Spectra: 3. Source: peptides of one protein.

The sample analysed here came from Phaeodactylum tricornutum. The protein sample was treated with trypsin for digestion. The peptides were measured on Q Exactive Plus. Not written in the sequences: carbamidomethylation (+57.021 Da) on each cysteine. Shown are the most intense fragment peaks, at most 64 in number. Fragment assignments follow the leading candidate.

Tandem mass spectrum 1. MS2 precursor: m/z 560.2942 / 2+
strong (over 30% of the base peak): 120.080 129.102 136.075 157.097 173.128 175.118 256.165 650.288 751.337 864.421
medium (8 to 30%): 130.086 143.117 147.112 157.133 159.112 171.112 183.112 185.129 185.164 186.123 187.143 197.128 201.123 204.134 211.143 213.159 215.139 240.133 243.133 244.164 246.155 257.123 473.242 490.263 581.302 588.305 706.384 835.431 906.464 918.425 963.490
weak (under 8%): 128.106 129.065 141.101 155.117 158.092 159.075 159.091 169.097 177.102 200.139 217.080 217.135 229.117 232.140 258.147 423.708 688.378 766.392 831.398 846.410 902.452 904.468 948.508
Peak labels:
y1 +R	175.118
y4 +SLD	490.263
y5 +C	650.288
y6 +T	751.337
y7 +L	864.421
y8 +V	963.490
b2 +GV	157.097
b3 +V	256.165
y1-NH3	158.092
y7-H2O	846.410
y7-H2O 2+	423.708
a2	129.102
internal SL-CO	173.128
internal SL-H2O	183.112
internal VL-CO	185.164
internal LT-CO	187.143
internal LT-H2O	197.128
internal SL	201.123
internal VL	213.159
internal LT	215.139
internal LD	229.117
ID: GVVLTCSLDR - almost certain

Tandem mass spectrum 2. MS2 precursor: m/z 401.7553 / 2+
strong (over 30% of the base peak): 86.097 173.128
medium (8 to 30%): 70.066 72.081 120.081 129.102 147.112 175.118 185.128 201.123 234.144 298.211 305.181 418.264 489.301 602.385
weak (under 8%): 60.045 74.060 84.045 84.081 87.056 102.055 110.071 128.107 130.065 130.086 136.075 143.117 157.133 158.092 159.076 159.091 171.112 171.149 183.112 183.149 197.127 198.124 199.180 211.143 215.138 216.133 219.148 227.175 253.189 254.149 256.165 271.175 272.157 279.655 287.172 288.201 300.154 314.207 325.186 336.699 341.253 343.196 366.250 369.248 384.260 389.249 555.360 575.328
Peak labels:
y1 +K	147.112
y2 +S	234.144
y3 +A	305.181
y4 +L	418.264
y5 +A	489.301
y6 +L	602.385
b2 +SL	201.123
b3 +L	314.207
y1-H2O	129.102
y1-NH3	130.086
y2-H2O	216.133
y3-H2O	287.172
b2-H2O	183.112
a1	60.045
a2	173.128
internal LA-CO	157.133
internal AS	159.076
internal LA	185.128
internal LL-CO	199.180
internal LL	227.175
internal LAS-H2O	254.149
internal ALA	256.165
internal LAS	272.157
internal LLA	298.211
internal ALAS	343.196
internal LALA	369.248
imm. K-NH3	84.081
imm. L/I	86.097
ID: SLLALASK - almost certain

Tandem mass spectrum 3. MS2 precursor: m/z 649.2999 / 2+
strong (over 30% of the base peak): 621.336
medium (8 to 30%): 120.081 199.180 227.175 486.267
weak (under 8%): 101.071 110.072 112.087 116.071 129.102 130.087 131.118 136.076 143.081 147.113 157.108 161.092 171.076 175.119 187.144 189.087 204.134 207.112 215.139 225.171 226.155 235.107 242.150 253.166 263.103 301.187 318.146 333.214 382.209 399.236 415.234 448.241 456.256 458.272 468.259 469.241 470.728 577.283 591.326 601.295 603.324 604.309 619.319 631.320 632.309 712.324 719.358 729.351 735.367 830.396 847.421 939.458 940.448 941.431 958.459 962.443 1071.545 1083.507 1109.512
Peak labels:
y1 +K	147.113
y3 +SV	333.214
y4 +D	448.241
y5 +E	577.283
y7 +AA	719.358
y8 +Q	847.421
y9 +D	962.443
y10 +F	1109.512
b2 +ST	189.087
y1-H2O	129.102
y1-NH3	130.087
y8-NH3	830.396
b2-H2O	171.076
b3-H2O	318.146
a2	161.092
imm. Q	101.071
imm. F	120.081
ID: STFDQAAEDSVK - almost certain

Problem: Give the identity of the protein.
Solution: WW domain-containing protein (PHATRDRAFT_47010, B7G255).

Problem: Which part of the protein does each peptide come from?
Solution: GVVLTCSLDR (384-393), STFDQAAEDSVK (561-572), SLLALASK (1121-1128).

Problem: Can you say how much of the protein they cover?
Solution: Residues covered: 30; residues in the protein: 1133; coverage: 3%.